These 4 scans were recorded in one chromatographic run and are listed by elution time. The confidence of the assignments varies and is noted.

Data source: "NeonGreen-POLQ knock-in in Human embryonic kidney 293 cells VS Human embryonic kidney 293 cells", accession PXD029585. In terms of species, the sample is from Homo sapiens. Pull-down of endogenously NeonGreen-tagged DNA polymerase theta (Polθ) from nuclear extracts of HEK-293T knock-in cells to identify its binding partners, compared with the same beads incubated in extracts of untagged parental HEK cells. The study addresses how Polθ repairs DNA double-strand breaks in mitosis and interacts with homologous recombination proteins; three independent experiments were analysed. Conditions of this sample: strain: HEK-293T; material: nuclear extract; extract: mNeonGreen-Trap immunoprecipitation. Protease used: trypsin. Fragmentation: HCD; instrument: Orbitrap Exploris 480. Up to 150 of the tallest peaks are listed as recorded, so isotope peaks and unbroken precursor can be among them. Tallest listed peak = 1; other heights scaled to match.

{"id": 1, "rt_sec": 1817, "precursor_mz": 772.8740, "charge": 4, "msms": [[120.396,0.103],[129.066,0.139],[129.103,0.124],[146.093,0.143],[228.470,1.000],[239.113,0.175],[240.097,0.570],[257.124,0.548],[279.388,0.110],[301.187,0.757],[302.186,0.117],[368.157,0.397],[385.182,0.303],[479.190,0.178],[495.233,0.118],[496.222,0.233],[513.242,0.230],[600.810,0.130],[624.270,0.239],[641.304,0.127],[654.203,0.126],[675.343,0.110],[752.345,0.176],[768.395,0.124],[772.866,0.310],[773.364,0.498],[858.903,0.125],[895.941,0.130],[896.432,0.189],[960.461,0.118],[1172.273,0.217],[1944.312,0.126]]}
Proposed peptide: QQQQQQQQQQQQQQQQQHVTSWPGK
Confidence: strong
Chemical formula: C127H198N46O45
Monoisotopic mass: 3087.4619 Da
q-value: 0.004
Ions assigned:
129.10,y1-H2O
239.11,b2-H2O
240.10,b2-NH3
257.12,b2
301.19,y3
368.16,b3-NH3
385.18,b3
495.23,b4-H2O
513.24,b4
624.27,b5-NH3
641.30,b5
675.34,y6
895.94,y15-NH3²⁺

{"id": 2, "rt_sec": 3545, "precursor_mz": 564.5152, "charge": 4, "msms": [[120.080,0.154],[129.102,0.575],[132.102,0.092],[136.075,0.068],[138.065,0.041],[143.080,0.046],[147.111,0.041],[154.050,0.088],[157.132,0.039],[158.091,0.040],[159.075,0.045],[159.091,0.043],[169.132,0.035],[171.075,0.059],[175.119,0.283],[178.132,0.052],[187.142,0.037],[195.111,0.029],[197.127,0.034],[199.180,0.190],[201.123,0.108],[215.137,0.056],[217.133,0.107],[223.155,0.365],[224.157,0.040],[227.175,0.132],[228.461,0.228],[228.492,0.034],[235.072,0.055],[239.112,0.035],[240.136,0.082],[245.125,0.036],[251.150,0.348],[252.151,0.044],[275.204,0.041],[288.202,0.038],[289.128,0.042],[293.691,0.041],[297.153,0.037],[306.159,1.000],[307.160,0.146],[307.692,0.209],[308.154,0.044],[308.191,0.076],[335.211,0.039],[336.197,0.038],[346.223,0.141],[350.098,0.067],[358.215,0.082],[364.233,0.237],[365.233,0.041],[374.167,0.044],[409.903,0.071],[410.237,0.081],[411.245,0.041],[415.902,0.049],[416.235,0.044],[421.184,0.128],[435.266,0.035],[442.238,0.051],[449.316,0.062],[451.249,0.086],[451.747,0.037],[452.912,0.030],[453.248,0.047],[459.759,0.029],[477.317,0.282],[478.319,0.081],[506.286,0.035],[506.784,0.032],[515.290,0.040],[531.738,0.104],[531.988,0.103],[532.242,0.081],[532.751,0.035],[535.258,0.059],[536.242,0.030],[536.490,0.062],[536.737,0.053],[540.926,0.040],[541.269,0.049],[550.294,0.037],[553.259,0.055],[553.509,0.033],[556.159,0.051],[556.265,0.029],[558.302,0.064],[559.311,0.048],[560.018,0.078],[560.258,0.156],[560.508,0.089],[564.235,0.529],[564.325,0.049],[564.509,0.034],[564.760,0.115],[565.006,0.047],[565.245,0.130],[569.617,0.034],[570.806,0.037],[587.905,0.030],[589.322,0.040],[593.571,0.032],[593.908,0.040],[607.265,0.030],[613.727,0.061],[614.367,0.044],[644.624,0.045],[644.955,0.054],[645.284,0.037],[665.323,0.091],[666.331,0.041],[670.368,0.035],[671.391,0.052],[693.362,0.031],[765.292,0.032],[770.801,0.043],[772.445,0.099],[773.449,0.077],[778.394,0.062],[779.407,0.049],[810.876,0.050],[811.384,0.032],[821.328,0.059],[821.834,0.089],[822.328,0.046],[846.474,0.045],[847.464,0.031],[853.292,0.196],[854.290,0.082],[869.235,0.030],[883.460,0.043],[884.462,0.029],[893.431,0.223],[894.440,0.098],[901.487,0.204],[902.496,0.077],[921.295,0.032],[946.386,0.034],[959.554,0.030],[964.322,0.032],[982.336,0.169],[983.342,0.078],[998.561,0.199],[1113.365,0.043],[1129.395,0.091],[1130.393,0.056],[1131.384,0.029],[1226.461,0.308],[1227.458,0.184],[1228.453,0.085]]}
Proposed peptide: HILIHTGEKPFECD(-18.01)ICDM(+15.99)R
Confidence: weak
Also possible: HILIHTGEKPFECDICD(-18.01)M(+15.99)R [weak]
Localization is not certain.
Ions assigned for the first candidate:
120.08,imm F
158.09,y1-NH3
175.12,y1
223.16,a2
224.16,a2 13C
251.15,b2
252.15,b2 13C
307.69,b5²⁺
308.19,b5²⁺ 13C
346.22,b3-H2O
358.22,b6²⁺
364.23,b3
365.23,b3 13C
374.17,int(PFE)
442.24,b8-H2O²⁺
451.25,b8²⁺
451.75,b8²⁺ 13C
477.32,b4
478.32,b4 13C
506.29,b9-H2O²⁺
506.78,b9-H2O²⁺ 13C
515.29,b9²⁺
560.02,p-H2O⁴⁺
560.26,p-NH3⁴⁺
560.51,p-NH3⁴⁺ 13C
593.57,y15³⁺
593.91,y15³⁺ 13C
613.73,y10²⁺
614.37,b5
693.36,b12-NH3²⁺
770.80,y13²⁺
772.45,b7
773.45,b7 13C
821.33,y14²⁺
821.83,y14²⁺ 13C
822.33,y14²⁺ 13C2
853.29,y7
854.29,y7 13C
901.49,b8
902.50,b8 13C
964.32,y8-H2O
982.34,y8
983.34,y8 13C
1129.40,y9
1130.39,y9 13C
1226.46,y10
1227.46,y10 13C
1228.45,y10 13C2

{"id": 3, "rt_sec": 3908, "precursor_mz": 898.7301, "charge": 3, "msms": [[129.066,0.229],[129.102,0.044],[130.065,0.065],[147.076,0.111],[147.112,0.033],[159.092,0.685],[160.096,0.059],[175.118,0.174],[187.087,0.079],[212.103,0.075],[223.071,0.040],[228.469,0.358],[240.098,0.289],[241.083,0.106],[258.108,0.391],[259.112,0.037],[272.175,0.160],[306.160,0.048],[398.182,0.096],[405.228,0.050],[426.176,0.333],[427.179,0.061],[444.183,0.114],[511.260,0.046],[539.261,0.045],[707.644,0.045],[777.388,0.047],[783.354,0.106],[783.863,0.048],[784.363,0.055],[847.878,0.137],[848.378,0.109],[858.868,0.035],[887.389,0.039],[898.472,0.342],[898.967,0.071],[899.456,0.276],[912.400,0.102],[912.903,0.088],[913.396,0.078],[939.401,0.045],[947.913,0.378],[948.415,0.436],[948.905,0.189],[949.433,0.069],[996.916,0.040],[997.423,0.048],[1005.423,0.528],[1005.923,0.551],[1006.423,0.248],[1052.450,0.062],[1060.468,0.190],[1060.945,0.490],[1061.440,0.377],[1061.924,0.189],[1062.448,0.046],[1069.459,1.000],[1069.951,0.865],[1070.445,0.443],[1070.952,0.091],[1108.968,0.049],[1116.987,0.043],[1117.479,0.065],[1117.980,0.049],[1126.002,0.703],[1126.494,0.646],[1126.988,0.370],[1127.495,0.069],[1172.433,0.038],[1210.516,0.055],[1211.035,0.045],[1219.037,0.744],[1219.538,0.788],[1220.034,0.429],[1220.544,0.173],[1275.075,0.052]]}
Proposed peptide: EQWIQDAEECD(-18.01)RAGSVATCQAVM(+15.99)R
Confidence: very weak
Also possible: EQWIQDAEECDRAGSVAT(-18.01)CQAVM(+15.99)R [very weak]; EQWIQDAEECDRAGS(-18.01)VATCQAVM(+15.99)R [very weak]
Localization is not certain.
Ions assigned for the first candidate:
129.07,int(AG)
159.09,imm W
160.10,imm W 13C
175.12,y1
240.10,b2-H2O
241.08,b2-NH3
258.11,b2
259.11,b2 13C
426.18,b3-H2O
427.18,b3-H2O 13C
444.18,b3
539.26,b4-H2O
783.35,y15²⁺
783.86,y15²⁺ 13C
784.36,y15²⁺ 13C2
847.88,y16²⁺
848.38,y16²⁺ 13C
912.40,y17²⁺
912.90,y17²⁺ 13C
939.40,y18-NH3²⁺
947.91,y18²⁺
948.42,y18²⁺ 13C
996.92,y19-NH3²⁺
997.42,y19-NH3²⁺ 13C
1005.42,y19²⁺
1005.92,y19²⁺ 13C
1006.42,y19²⁺ 13C2
1060.47,y20-H2O²⁺
1060.95,y20-NH3²⁺
1061.44,y20-NH3²⁺ 13C
1069.46,y20²⁺
1116.99,y21-H2O²⁺
1117.48,y21-NH3²⁺
1117.98,y21-NH3²⁺ 13C
1126.00,y21²⁺
1126.49,y21²⁺ 13C
1126.99,y21²⁺ 13C2
1127.50,y21²⁺ 13C3
1210.52,y22-NH3²⁺
1219.04,y22²⁺
1219.54,y22²⁺ 13C
1220.03,y22²⁺ 13C2
1220.54,y22²⁺ 13C3

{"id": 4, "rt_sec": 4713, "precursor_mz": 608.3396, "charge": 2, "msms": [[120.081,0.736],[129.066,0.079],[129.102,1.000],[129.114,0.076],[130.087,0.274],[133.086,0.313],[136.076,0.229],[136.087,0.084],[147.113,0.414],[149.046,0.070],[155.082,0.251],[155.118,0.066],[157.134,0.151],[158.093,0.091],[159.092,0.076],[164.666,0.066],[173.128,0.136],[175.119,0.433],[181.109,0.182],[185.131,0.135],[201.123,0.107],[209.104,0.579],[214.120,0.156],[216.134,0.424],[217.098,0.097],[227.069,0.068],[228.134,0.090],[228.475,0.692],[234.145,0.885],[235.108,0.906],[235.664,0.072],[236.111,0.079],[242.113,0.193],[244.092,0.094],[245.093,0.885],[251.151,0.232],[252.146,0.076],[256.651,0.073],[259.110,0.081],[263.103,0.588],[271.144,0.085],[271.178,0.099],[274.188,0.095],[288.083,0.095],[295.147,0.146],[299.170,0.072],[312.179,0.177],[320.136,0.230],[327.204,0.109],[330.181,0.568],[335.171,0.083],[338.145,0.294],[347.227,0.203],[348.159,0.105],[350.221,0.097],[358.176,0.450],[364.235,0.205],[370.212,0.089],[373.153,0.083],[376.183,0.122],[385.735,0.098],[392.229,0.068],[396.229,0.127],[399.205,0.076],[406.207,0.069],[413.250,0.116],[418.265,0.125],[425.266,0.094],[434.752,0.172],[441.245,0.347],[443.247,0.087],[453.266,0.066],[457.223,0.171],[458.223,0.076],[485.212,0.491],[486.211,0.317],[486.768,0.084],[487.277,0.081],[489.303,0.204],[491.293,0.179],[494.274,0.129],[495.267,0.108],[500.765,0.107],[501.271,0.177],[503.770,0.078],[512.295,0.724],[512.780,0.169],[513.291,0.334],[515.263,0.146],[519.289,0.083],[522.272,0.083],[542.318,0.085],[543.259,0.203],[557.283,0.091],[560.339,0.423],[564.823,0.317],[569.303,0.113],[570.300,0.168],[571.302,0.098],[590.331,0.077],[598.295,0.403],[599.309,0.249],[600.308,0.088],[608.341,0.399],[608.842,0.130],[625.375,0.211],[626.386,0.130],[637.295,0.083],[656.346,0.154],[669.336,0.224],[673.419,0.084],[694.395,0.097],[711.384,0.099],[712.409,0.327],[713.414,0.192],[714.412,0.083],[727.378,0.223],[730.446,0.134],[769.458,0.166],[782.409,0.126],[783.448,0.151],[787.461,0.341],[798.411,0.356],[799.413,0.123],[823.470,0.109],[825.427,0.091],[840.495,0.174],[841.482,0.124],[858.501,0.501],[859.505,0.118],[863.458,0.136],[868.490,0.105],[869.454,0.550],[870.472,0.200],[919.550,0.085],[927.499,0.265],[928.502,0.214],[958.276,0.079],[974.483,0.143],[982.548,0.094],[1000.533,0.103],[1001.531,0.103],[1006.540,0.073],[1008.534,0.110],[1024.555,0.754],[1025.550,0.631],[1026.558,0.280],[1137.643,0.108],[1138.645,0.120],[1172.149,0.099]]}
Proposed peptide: D(-18.01)FLAGGIAAAISK
Confidence: strong
Chemical formula: C56H90N14O16
Monoisotopic mass: 1214.6659 Da
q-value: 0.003
Ions assigned:
120.08,imm F
129.10,y1-H2O
130.09,y1-NH3
147.11,y1
214.12,int(AAA)
216.13,y2-H2O
217.10,a2
228.13,int(GGI)
234.15,y2
245.09,b2
299.17,int(LAGG)
327.20,int(IAAA)
330.18,a3
347.23,y3
358.18,b3
418.27,y4
489.30,y5
515.26,a6
543.26,b6
560.34,y6
608.34,p²⁺
608.84,p²⁺ 13C
656.35,b7
673.42,y7
727.38,b8
730.45,y8
769.46,y9-H2O
787.46,y9
798.41,b9
799.41,b9 13C
840.50,y10-H2O
841.48,y10-NH3
858.50,y10
859.51,y10 13C
869.45,b10
982.55,b11